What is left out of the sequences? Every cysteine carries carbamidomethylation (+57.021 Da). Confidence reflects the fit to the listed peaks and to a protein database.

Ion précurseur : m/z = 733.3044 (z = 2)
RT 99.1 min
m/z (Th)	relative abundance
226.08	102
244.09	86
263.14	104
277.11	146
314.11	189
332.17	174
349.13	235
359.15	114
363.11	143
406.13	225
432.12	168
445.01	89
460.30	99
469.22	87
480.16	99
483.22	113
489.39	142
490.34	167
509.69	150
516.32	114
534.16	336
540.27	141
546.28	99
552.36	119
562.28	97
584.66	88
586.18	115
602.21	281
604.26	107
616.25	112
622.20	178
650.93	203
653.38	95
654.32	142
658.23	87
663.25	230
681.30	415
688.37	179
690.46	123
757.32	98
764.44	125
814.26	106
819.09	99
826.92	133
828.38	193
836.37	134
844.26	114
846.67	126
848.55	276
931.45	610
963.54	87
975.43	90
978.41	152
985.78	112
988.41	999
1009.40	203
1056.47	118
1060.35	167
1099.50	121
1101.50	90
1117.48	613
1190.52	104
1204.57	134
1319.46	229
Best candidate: NSFECFM(+15.99)QCVK (99%)
PTMs: oxidation on M7 | Calculated mass: 1464.5836 Da | Precursor mass error: +7.3 ppm | Intensity explained: 34% | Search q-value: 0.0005 | Precursor neutral mass: 1464.594 Da | Stretches of unproven order: N1-F3, C9-V10
Fragment annotation: 406.13 [y3], 534.16 [y4], 681.30 [y5], 828.38 [y6], 988.41 [y7], 1117.48 [y8], 349.13 [b3], 1060.35 [b8], 1319.46 [b10], 516.32 [y4-H2O], 332.17 [b3-NH3], 757.32 [a6]

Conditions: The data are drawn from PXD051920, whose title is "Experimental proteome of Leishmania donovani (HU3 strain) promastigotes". Species: Leishmania donovani. Mid-log promastigotes lysed in SDS/urea buffer; S-Trap trypsin digestion or short-run SDS-PAGE in-gel digestion with trypsin or chymotrypsin; C18 desalting; nanoLC (180 min gradient, C18) on LTQ-Orbitrap Velos Pro, top-20 DDA with dynamic exclusion. Sample conditions: strain: HU3; material: promastigote cells; time: mid-logarithmic growth phase; medium: RPMI with 10% fetal bovine serum and hemin. Proteins were proteolysed with trypsin. Acquired on LTQ Orbitrap Velos. MS2 resolution: low (0.5 m/z tolerance).